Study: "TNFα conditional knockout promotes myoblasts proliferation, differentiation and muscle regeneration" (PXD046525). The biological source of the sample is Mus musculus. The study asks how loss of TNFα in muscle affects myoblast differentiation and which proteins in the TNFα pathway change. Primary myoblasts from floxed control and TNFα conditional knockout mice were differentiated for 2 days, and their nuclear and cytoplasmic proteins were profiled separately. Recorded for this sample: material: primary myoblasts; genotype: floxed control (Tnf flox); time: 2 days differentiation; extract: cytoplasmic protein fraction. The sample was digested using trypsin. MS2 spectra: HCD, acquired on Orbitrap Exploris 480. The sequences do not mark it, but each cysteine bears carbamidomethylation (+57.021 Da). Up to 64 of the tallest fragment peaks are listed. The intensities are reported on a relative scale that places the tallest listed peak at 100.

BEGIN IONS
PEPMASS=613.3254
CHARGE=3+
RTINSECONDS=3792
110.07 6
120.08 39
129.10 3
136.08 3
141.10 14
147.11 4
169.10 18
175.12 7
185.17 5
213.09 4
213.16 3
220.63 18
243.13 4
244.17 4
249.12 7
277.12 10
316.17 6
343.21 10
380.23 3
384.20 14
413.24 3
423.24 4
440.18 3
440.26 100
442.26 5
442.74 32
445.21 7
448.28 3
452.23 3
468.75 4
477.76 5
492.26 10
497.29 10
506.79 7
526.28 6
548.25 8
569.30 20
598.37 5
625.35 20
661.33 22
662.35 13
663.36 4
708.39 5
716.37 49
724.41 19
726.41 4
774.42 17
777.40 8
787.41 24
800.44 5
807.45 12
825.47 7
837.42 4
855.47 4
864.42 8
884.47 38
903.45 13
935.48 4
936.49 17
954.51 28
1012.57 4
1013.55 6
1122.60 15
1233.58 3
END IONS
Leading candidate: VFHLQVTEPAFEPPAR
Posterior probability: 0.99
Could also be: n/a
Chemical formula: C86H128N22O23; Calculated mass: 1836.9523 Da; Precursor error: +1.1 ppm; Explained intensity: 74%; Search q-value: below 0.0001; Protein: Matrix remodeling-associated protein 8 (Mxra8, Q9DBV4); Protein positions: 285-300; Species: Mus musculus; Order taken from the database: V1-H3, P14-A15
Peak identities:
175.12,y1 +R
343.21,y3 +PA
440.26,y4 +P
220.63,y4++
569.30,y5 +E
716.37,y6 +F
787.41,y7 +A
884.47,y8 +P
442.74,y8++
384.20,b3 +VFH
497.29,b4 +L
625.35,b5 +Q
724.41,b6 +V
825.47,b7 +T
413.24,b7++
954.51,b8 +E
477.76,b8++
526.28,b9++ +P
1122.60,b10 +A
423.24,y4-NH3
807.45,b7-H2O
936.49,b8-H2O
468.75,b8-H2O++
141.10,internal-PA-CO
169.10,internal-PA
249.12,internal-FE-CO
277.12,internal-FE
316.17,internal-PAF
445.21,internal-EPAF
110.07,immonium H
120.08,immonium F
Apparently also in the isolation window: RFDEILEASDGIM(ox)VAR [z=3] - y4 492.26, b4 548.25, b5 661.33, b6 774.42, b7 903.45, b11 1233.58